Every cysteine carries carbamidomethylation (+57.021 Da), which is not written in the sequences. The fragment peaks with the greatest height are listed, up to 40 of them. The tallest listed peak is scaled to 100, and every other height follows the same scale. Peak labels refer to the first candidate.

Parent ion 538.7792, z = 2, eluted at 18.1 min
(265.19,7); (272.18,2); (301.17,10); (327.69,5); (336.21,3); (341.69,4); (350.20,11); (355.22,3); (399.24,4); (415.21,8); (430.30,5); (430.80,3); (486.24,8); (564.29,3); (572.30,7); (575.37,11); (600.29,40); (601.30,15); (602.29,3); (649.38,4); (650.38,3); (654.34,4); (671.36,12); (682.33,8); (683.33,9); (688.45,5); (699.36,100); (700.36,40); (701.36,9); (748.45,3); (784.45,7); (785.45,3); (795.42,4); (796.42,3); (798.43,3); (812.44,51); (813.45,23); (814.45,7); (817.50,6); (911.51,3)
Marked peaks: y2 (265.19), b2 (301.17), b6^2 (350.20), b3 (415.21), b4 (486.24), a5 (572.30), b5 (600.29), b5 13C (601.30), a6 (671.36), b6-NH3 (682.33), b6 (699.36), b6 13C (700.36), a7 (784.45), b7-NH3 (795.42), b7 (812.44), b7 13C (813.45), b8 (911.51)
Proposed peptides:
  YHNANVIVF, probability 99%
PTMs: none
Calculated monoisotopic mass: 1075.5451 Da
Precursor mass error: -1.1 ppm
Bond coverage: 7 of 8
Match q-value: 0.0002
Source protein: Dipeptidyl aminopeptidase B (DAP2, P18962)
Position in protein: 793-801
Peptide ends: one end was not made by the enzyme

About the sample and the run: The biological material was derived from Saccharomyces cerevisiae. Sample details: strain: BY4741; material: isolated vacuoles; genotype: wild type; time: stationary phase. The enzyme used for digestion was trypsin. Fragments were measured at unit resolution, so match them within 0.5 m/z.